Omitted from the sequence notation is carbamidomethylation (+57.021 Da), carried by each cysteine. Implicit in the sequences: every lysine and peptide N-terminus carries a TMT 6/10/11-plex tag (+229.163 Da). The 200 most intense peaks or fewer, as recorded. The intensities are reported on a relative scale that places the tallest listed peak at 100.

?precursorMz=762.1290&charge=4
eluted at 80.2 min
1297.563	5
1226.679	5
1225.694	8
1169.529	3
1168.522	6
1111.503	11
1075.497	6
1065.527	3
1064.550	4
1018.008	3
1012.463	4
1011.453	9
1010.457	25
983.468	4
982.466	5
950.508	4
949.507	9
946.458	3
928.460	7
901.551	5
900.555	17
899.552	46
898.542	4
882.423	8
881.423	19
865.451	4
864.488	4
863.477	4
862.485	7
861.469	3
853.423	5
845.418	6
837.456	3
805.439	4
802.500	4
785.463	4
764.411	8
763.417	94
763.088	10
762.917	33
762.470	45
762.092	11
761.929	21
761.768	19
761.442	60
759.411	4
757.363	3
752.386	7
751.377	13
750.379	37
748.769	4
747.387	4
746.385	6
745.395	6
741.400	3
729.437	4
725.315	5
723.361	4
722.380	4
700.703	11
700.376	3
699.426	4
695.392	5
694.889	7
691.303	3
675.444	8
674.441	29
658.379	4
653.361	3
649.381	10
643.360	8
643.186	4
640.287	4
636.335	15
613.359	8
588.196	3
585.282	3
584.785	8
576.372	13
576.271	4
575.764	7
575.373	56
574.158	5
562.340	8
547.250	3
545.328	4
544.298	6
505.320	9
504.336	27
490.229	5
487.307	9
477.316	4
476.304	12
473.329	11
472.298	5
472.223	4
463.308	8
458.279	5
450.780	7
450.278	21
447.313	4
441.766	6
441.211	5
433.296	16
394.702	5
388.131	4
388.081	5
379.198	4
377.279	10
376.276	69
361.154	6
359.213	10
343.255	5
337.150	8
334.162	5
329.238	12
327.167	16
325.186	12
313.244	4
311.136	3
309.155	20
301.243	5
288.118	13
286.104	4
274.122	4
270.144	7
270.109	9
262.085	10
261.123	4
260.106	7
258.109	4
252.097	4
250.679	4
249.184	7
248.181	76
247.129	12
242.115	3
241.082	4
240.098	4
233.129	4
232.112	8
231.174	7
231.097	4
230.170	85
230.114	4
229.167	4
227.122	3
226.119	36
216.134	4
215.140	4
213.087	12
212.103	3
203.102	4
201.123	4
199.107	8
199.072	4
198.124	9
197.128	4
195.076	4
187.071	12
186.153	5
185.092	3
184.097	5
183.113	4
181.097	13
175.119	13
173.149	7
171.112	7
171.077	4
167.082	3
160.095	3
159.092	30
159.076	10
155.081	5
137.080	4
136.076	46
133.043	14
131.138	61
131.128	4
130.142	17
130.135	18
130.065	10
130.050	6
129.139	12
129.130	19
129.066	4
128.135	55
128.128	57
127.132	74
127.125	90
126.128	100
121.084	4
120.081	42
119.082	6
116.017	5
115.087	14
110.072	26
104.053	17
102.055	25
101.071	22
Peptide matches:
- VFCNMETGETCVYPTQPQVAQK | 99%
Chemical formula: C126[13C]8H211N31[15N]2O41S3
Monoisotopic mass: 3044.4811 Da
Precursor error: +1.9 ppm
Cleavages seen: 17 of 21
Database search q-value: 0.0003
Identified fragments: immonium Q (101.071) | immonium E (102.055) | immonium M (104.053) | immonium F (120.081) | immonium F 13C (121.084) | reporter ion (126.128) | reporter ion (127.125) | reporter ion (127.132) | reporter ion (128.128) | reporter ion (128.135) | reporter ion (129.130) | reporter ion (129.139) | reporter ion (130.135) | reporter ion (130.142) | reporter ion (131.138) | immonium C(cam) (133.043) | immonium Y (136.076) | immonium Y 13C (137.080) | intact tag (230.170) | intact tag 13C (231.174) | int ETG-H2O (270.109) | int ETG (288.118) | a1 (301.243) | int PTQ-H2O (309.155) | int PQV (325.186) | int PTQ (327.167) | b1 (329.238) | int TCV (361.154) | y1 (376.276) | y1 13C (377.279) | y6-NH3++ (441.766) | y6++ (450.278) | y6++ 13C (450.780) | b2 (476.304) | y2-NH3 (487.307) | int YPTQ (490.229) | y2 (504.336) | y3 (575.373) | y3 13C (576.372) | y9++ (613.359) | b3 (636.335) | y4 (674.441) | y4 13C (675.444) | y10++ (694.889) | y10++ 13C (695.392) | a4 (722.380) | b4 (750.379) | b4 13C (751.377) | b4 13C2 (752.386) | y5-NH3 (785.463) | y5 (802.500) | a5 (853.423) | b5 (881.423) | b5 13C (882.423) | y6 (899.552) | y6 13C (900.555) | y6 13C2 (901.551) | a6 (982.466) | a6 13C (983.468) | b6 (1010.457) | b6 13C (1011.453) | b6 13C2 (1012.463) | b7 (1111.503) | b8 (1168.522) | b8 13C (1169.529) | y9 (1225.694) | b9 (1297.563)

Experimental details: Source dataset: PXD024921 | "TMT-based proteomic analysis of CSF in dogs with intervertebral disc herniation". Organism: Canis lupus familiaris. Sample conditions: material: cerebrospinal fluid; multiplexed groups: intervertebral disc herniation and healthy control, with pooled internal standard. Protein digestion was performed with trypsin. Recorded on Q Exactive Plus.